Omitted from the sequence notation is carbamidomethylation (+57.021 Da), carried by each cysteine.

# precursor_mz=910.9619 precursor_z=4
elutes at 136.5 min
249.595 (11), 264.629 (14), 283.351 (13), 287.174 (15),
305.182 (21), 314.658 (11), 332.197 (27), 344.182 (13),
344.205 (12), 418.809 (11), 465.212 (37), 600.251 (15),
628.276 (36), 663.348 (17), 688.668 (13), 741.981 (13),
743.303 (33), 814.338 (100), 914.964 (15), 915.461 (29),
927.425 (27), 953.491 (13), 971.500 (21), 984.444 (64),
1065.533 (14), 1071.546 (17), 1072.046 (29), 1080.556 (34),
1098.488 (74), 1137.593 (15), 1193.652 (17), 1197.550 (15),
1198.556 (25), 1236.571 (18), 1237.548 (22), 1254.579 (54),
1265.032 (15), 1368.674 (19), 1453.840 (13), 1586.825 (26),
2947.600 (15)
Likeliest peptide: none found
Measured neutral mass: 3639.818 Da

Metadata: The sample is from Dicentrarchus labrax. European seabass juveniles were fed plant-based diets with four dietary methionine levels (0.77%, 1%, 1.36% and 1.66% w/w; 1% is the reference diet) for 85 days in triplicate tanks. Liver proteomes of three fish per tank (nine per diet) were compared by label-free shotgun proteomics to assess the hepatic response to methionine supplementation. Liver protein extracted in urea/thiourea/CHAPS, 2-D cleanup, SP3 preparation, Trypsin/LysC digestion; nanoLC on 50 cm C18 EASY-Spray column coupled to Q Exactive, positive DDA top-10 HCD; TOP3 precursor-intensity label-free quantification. Sample conditions: material: liver; time: 85 days of feeding. The digestion used trypsin. MS/MS acquired on Q Exactive.